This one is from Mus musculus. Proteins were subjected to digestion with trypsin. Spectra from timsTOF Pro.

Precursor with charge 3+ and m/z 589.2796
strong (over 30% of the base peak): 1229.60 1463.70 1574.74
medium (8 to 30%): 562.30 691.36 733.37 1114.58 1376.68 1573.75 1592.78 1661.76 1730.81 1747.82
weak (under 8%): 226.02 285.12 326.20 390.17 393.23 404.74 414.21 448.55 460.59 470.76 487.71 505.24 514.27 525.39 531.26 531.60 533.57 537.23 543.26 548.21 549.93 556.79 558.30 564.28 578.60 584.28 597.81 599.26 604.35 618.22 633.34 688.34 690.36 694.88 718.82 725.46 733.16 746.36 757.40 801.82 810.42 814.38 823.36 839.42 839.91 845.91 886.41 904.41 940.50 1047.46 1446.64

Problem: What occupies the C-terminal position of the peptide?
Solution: It is arginine (R).

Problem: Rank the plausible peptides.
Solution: SSQSFDSSLHGAGSGVSR (0.99)

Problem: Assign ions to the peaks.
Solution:
* 285.12 = b3-H2O
* 390.17 = b4
* 414.21 = y9²⁺
* 470.76 = y10²⁺
* 514.27 = y11²⁺
* 531.26 = y16³⁺
* 531.60 = y16³⁺ 13C
* 537.23 = b5
* 562.30 = y6
* 633.34 = y7
* 690.36 = y8
* 839.91 = y17²⁺
* 940.50 = y10
* 1114.58 = y12
* 1229.60 = y13
* 1376.68 = y14
* 1463.70 = y15
* 1573.75 = y16-H2O
* 1574.74 = y16-NH3
* 1661.76 = y17-NH3